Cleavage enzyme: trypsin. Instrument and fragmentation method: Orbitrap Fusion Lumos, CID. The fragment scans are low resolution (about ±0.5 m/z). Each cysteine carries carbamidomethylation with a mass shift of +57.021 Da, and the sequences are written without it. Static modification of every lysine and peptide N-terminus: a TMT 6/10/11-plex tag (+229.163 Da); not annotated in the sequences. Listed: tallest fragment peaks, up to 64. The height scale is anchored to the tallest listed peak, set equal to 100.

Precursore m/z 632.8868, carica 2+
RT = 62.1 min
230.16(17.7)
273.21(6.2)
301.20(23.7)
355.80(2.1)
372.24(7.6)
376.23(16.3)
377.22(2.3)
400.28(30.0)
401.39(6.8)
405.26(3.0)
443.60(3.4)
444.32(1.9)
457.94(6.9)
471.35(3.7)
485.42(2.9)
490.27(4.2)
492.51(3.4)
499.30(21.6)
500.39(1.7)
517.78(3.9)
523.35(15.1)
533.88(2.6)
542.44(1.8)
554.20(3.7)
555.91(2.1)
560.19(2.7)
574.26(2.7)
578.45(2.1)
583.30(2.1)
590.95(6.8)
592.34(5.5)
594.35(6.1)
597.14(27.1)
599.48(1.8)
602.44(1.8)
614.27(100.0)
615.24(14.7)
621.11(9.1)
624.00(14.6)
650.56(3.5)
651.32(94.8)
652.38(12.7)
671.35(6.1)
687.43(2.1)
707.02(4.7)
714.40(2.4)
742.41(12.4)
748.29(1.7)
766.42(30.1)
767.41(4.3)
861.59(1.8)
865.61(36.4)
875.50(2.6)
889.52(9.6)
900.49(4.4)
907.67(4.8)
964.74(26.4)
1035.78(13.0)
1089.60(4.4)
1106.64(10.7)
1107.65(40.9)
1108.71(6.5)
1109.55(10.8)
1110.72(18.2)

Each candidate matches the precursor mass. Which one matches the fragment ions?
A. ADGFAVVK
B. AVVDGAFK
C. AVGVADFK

Option B: AVVDGAFK.

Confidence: firm, 99%
Assignments: b4 at 614.27 | y4 at 651.32 | y6 at 865.61 | y5 at 766.42 | b2 at 400.28 | y7 at 964.74 | b1 at 301.20 | b3 at 499.30 | y1 at 376.23 | y2 at 523.35 | b4 iso1 at 615.24 | parent-H2O 2+ at 624.00 | y4 iso1 at 652.38 | b6 at 742.41 | b7 at 889.52 | a2 at 372.24 | b2 iso1 at 401.39 | a1 at 273.21 | y3 at 594.35 | b5 at 671.35 | y5 iso1 at 767.41 | a3 at 471.35 | a6 at 714.40 | y1 iso1 at 377.22 | b3 iso1 at 500.39